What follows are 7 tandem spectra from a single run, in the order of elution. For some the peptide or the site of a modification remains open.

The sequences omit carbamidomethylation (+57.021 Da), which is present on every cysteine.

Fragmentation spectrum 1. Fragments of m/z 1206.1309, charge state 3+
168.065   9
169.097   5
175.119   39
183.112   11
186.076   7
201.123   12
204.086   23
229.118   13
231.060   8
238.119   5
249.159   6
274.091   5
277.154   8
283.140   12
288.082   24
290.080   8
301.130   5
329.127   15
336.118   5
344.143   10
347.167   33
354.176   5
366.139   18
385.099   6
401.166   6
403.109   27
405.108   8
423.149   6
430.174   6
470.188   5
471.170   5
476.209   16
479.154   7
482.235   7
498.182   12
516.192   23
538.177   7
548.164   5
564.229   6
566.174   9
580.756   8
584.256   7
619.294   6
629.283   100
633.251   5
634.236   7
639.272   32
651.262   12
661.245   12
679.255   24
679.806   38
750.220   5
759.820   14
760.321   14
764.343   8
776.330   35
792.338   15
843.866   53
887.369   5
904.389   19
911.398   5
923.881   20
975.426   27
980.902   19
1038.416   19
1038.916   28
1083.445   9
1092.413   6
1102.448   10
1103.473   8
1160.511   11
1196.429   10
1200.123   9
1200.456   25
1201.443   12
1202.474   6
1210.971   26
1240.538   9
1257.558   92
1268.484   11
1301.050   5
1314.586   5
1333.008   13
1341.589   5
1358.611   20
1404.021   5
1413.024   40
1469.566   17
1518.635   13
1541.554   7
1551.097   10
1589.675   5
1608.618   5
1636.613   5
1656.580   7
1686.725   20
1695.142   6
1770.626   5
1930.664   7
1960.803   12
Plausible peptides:
#1 LDDGDYLCEDGCQN[+0.9840]NCPACTPGQAQHYEGDR (98%)
Assignments: int PA 169.097, y(1) 175.119, a(2) 201.123, b(2) 229.118, int DD 231.060, int YL-CO 249.159, int YL 277.154, int PGQ 283.140, int DDG 288.082, int CE 290.080, int HY 301.130, int CPA 329.127, int GDY 336.118, b(3) 344.143, y(3) 347.167, int PGQA 354.176, b(4) 401.166, int DDGD 403.109, int CED 405.108, int HYE 430.174, y(4) 476.209, int PGQAQ 482.235, b(5)-H2O 498.182, b(5) 516.192, y(10)^2 580.756, int PGQAQH 619.294, y(11)^2 629.283, y(5) 639.272, a(6) 651.262, b(6)-H2O 661.245, b(6) 679.255, y(12)^2 679.806, y(13)^2 759.820, y(13)^2 isotope 760.321, a(7) 764.343, y(6) 776.330, b(7) 792.338, y(15)^2 843.866, y(7)-NH3 887.369, y(7) 904.389, y(16)^2 923.881, y(8) 975.426, y(17)^2 980.902, y(18)^2 1038.416, y(18)^2 isotope 1038.916, y(19)^2 1102.448, y(10) 1160.511, b(10) 1196.429, precursor-H2O^3 1200.123, precursor-NH3^3 1200.456, y(21)^2 1210.971, y(11)-NH3 1240.538, y(11) 1257.558, y(22)^2 1268.484, y(23)^2 1333.008, y(12)-NH3 1341.589, y(12) 1358.611, y(24)-H2O^2 1404.021, y(24)^2 1413.024, y(25)^2 1469.566, y(13) 1518.635, b(13) 1541.554, y(26)^2 1551.097, y(14) 1589.675, y(27)^2 1608.618, b(14) 1656.580, y(15) 1686.725, b(15) 1770.626, b(16) 1930.664, y(17) 1960.803

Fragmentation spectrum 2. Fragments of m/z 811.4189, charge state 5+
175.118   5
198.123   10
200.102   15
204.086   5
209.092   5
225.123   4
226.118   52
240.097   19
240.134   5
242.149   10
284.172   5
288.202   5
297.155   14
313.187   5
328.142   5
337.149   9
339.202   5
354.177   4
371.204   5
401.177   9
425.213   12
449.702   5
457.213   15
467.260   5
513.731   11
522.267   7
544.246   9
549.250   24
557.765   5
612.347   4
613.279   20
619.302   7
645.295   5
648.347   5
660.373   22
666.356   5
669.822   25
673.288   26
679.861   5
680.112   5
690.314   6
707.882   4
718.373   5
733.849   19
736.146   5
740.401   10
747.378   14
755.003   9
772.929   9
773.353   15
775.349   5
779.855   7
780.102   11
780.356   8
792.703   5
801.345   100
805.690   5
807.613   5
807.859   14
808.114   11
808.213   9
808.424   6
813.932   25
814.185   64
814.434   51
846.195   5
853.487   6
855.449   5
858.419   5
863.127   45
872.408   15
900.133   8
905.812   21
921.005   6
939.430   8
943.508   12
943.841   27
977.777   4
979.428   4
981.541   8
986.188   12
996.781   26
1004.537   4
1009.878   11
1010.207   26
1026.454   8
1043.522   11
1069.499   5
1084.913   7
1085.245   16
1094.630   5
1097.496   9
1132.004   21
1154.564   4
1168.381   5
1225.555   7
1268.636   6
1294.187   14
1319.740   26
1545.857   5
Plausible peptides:
#1 RGQDSEQPQAQLQPEAQLHAPAQPQPQLQLQLQSHK (99%)
Assignments: int QP-CO 198.123, int QA 200.102, int QP 226.118, int APA 240.134, int QL 242.149, y(2) 284.172, int PQA 297.155, int AQL 313.187, b(6)-H2O^2 328.142, b(6)^2 337.149, int LQP 339.202, y(3)-NH3 354.177, y(3) 371.204, b(7)^2 401.177, int QPQA 425.213, b(8)^2 449.702, b(4) 457.213, int QLQP 467.260, b(9)^2 513.731, int PAQPQ 522.267, b(5) 544.246, b(10)^2 549.250, y(5) 612.347, b(11)^2 613.279, a(6) 645.295, y(11)^2 660.373, int PQAQLQ 666.356, b(12)^2 669.822, b(6) 673.288, b(13)^2 733.849, y(6) 740.401, y(13)^2 772.929, a(7) 773.353, b(7) 801.345, y(7) 853.487, y(23)^3 863.127, y(24)^3 905.812, y(16)^2 921.005, y(25)^3 943.508, y(25)^3 isotope 943.841, y(8) 981.541, y(26)^3 986.188, y(27)^3 1009.878, y(27)^3 isotope 1010.207, b(9) 1026.454, a(10) 1069.499, y(29)^3 1084.913, y(29)^3 isotope 1085.245, y(9) 1094.630, b(10) 1097.496, b(11) 1225.555, y(23)^2 1294.187, y(11) 1319.740

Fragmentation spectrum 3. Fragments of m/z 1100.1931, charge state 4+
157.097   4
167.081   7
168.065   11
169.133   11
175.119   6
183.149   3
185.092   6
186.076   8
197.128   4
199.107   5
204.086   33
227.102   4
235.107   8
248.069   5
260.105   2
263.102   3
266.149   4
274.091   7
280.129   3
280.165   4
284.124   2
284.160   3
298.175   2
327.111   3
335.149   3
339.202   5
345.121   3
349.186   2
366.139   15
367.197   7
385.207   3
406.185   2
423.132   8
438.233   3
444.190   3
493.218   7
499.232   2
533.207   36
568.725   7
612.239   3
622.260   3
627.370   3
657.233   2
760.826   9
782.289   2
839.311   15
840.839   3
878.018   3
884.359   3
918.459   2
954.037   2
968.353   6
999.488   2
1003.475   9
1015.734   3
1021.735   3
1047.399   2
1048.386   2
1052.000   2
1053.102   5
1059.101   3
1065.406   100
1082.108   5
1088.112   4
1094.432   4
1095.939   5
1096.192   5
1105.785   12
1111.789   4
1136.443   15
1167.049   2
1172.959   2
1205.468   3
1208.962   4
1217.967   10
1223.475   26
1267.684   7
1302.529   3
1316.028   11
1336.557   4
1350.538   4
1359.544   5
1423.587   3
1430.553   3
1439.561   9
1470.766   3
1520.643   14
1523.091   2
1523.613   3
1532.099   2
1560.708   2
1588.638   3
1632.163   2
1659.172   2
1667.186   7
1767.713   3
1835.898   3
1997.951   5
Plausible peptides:
#1 DFCPLQCPAHSHYELCGDSCPVSCPSLSAPEGCESACR (99%)
Assignments: int PS-CO 157.097, int PS-H2O 167.081, int PV-CO 169.133, y(1) 175.119, int PS 185.092, int PV 197.128, int PE-CO 199.107, int PE 227.102, a(2) 235.107, int SC 248.069, b(2) 263.102, int PVS-H2O 266.149, int PSL-H2O 280.165, int PEG 284.124, int PVS 284.160, int PSL 298.175, int SCP-H2O 327.111, y(2) 335.149, int PLQ 339.202, int SCP 345.121, int PSLS 385.207, y(3) 406.185, b(3) 423.132, int SCPV 444.190, y(4) 493.218, int CPLQ 499.232, y(9)^2 533.207, y(10)^2 568.725, y(11)^2 612.239, y(5) 622.260, y(14)^2 760.826, y(6) 782.289, y(7) 839.311, y(15)^2 840.839, y(16)^2 884.359, y(8) 968.353, y(9)-H2O 1047.399, y(9)-NH3 1048.386, b(27)^3 1059.101, y(9) 1065.406, b(28)^3 1088.112, b(18)^2 1094.432, precursor-NH3^4 1095.939, precursor-NH3^4 isotope 1096.192, b(29)^3 1111.789, y(10) 1136.443, y(11)-H2O 1205.468, b(20)-H2O^2 1208.962, b(20)^2 1217.967, y(11) 1223.475, b(22)^2 1316.028, y(12) 1336.557, b(23)-H2O^2 1350.538, b(23)^2 1359.544, y(13) 1423.587, b(24)-H2O^2 1430.553, b(24)^2 1439.561, y(14) 1520.643, b(26)-NH3^2 1523.091, b(29)^2 1667.186, y(16) 1767.713

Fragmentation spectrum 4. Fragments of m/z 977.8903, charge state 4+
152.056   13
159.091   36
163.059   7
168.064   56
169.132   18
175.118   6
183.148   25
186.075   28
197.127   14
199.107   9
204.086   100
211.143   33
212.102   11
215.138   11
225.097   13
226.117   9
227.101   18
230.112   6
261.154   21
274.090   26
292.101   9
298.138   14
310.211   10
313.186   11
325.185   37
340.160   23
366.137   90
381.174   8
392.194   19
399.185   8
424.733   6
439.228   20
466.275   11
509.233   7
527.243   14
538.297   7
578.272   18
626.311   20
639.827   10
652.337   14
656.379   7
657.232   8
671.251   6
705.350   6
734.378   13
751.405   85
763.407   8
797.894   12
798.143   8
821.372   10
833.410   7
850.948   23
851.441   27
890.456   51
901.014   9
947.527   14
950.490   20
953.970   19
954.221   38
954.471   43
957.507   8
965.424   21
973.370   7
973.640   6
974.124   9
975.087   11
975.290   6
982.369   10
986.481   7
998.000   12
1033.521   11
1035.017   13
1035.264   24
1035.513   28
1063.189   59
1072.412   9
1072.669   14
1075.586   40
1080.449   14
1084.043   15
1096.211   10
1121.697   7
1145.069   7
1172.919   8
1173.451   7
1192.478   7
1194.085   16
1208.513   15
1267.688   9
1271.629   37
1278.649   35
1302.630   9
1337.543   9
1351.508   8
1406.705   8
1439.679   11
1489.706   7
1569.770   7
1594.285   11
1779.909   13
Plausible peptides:
#1 SHNGM[+15.9949]QFSTWDNDNDKFEGNCAEQDGSGWWMNK (90%)
Assignments: imm W 159.091, b(2) 225.097, y(2) 261.154, y(3) 392.194, y(4) 578.272, b(6) 671.251, y(6) 821.372, b(23)^3 901.014, y(8) 965.424, y(9) 1080.449, b(10) 1192.478, y(10) 1208.513, y(11) 1337.543

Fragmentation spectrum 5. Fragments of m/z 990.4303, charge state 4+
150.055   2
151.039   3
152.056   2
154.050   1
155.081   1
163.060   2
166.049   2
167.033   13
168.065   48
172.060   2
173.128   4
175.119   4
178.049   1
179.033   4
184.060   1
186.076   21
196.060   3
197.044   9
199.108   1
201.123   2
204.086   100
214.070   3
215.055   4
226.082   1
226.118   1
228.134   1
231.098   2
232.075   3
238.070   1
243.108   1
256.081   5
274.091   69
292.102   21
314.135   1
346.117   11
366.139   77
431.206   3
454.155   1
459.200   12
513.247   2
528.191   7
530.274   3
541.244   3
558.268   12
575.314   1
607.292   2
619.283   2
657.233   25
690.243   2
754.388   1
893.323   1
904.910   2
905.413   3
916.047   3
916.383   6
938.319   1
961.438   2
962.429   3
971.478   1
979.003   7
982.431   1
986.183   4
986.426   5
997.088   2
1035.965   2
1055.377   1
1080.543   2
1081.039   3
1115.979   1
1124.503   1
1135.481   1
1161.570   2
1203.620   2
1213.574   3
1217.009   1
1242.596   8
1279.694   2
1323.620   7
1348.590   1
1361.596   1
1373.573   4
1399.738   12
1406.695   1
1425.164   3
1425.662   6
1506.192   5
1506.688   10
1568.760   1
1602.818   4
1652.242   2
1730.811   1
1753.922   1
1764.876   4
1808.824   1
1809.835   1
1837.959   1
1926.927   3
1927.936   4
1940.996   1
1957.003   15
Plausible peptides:
#1 TVGNSVNEGLNQPTDDSCFDPYTVSHYAVGDEWER (90%)
Assignments: a(2) 173.128, y(1) 175.119, b(2) 201.123, y(4) 619.283, y(15)^2 904.910, y(15)^2 isotope 905.413, y(23)^3 916.047, y(23)^3 isotope 916.383, y(8) 961.438, y(16)^2 962.429, b(10) 971.478, precursor-NH3^4 986.183, precursor-NH3^4 isotope 986.426, y(17)^2 1035.965, y(18)^2 1115.979, y(9) 1124.503, b(12) 1213.574, y(20)^2 1217.009, y(11) 1348.590, y(23)^2 1373.573, y(15) 1808.824, y(15) isotope 1809.835

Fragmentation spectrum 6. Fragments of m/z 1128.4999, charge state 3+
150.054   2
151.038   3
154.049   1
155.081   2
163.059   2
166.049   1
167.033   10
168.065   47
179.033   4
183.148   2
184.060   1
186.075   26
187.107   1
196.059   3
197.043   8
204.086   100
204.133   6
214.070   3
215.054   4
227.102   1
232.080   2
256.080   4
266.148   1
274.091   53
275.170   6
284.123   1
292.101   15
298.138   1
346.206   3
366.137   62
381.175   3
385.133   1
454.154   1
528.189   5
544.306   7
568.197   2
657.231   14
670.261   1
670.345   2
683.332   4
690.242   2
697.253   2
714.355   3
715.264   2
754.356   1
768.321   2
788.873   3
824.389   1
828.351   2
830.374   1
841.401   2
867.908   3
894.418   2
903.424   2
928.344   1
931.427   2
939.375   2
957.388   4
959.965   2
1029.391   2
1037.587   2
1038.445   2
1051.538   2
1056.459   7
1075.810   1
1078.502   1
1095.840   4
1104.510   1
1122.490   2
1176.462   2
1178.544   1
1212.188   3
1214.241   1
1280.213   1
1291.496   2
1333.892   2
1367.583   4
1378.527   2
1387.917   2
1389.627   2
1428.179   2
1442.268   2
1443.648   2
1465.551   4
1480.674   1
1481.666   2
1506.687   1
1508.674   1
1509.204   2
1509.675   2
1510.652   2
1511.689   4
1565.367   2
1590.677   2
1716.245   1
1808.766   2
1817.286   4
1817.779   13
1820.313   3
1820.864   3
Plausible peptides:
#1 TGPPADSSKPIGPDDAIDALSSDFTCGS[+79.9663]PTAAGK (90%)
Assignments: y(2)-NH3 187.107, y(2) 204.133, y(3) 275.170, y(4) 346.206, y(6) 544.306, y(8)-H3PO4 670.345, y(8) 768.321, y(9)-H3PO4 830.374, b(9) 841.401, b(18)^2 867.908, b(19)-H2O^2 894.418, b(19)^2 903.424, y(9) 928.344, y(10)-H3PO4 931.427, b(20)^2 959.965, y(10) 1029.391, b(11) 1051.538, y(32)^3 1075.810, y(11)-H3PO4 1078.502, precursor-H3PO4^3 1095.840, b(23)^2 1104.510, precursor-H2O^3 1122.490, y(11) 1176.462, y(12) 1291.496, y(14)-H3PO4 1367.583, y(13) 1378.527, y(14) 1465.551, y(15)-H3PO4 1480.674, y(15)-H3PO4 isotope 1481.666, b(16) 1506.687, b(30)-H2O^2 1510.652, b(32)^2 1590.677

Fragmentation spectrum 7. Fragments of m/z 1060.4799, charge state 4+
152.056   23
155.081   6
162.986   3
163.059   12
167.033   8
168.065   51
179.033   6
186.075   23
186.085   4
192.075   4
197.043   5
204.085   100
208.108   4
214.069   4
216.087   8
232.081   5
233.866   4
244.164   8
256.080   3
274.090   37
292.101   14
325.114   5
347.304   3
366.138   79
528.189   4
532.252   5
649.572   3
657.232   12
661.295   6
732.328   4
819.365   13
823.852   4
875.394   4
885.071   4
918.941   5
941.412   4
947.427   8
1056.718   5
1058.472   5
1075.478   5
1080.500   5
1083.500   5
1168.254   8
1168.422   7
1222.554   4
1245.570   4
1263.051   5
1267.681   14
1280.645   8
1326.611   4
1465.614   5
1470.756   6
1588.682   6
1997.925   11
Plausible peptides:
#1 GPLPS[+79.9663]PTAGLEESSGQGPSS[+79.9663]PVALLGQVQDFQQSAECQPK (50%)
#2 GPLPS[+79.9663]PTAGLEESSGQGPS[+79.9663]SPVALLGQVQDFQQSAECQPK (10%)
#3 GPLPSPTAGLEES[+79.9663]SGQGPSS[+79.9663]PVALLGQVQDFQQSAECQPK (5%)
#4 GPLPSPTAGLEESS[+79.9663]GQGPSS[+79.9663]PVALLGQVQDFQQSAECQPK (5%)
The site of the modification is ambiguous.
Assignments, assuming the first: b(2) 155.081, y(2) 244.164, y(4) 532.252, y(5) 661.295, y(6) 732.328, y(7) 819.365, y(15)^2 875.394, y(8) 947.427, y(9) 1075.478, y(10) 1222.554, b(16) 1588.682

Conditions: The proteins underwent trypsin digestion. Fragmentation by HCD.